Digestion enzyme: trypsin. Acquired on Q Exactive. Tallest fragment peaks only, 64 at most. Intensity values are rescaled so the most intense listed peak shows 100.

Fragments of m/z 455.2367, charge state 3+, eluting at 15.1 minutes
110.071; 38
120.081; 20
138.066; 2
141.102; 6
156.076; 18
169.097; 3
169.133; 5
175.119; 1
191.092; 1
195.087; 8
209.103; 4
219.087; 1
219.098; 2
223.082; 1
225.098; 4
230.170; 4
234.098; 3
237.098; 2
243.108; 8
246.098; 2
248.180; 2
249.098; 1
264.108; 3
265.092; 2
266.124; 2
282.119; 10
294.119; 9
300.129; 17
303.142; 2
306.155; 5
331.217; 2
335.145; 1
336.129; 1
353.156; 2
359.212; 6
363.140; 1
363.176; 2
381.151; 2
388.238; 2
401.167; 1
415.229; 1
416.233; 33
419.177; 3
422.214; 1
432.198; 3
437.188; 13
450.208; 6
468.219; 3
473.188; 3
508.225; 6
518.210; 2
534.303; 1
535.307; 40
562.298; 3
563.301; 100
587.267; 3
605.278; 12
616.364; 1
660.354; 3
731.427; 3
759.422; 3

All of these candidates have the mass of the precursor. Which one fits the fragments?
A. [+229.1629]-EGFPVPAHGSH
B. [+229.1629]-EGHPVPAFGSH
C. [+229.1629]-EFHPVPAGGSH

It's A: [+229.1629]-EGFPVPAHGSH. Ion matches (b and y): 13 for A, 5 for B and 4 for C.

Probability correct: 99%
Peak labels:
- y1, 156.076
- y2, 243.108
- y3, 300.129
- y4, 437.188
- y4²⁺, 219.098
- y5, 508.225
- y6, 605.278
- y6²⁺, 303.142
- b1, 359.212
- b2, 416.233
- b3, 563.301
- b4, 660.354
- b5, 759.422
- y1-H2O, 138.066
- y2-H2O, 225.098
- y3-H2O, 282.119
- y4-H2O, 419.177
- y6-H2O, 587.267
- a1, 331.217
- a2, 388.238
- a3, 535.307
- a5, 731.427
- internal PA-CO, 141.102
- internal PA, 169.097
- internal HG, 195.087
- internal AH, 209.103
- internal AHG, 266.124
- internal PAH, 306.155
- internal AHGS, 353.156
- internal PAHG, 363.176
- internal PAHGS, 450.208
- imm. H, 110.071
- imm. F, 120.081
- intact tag, 230.170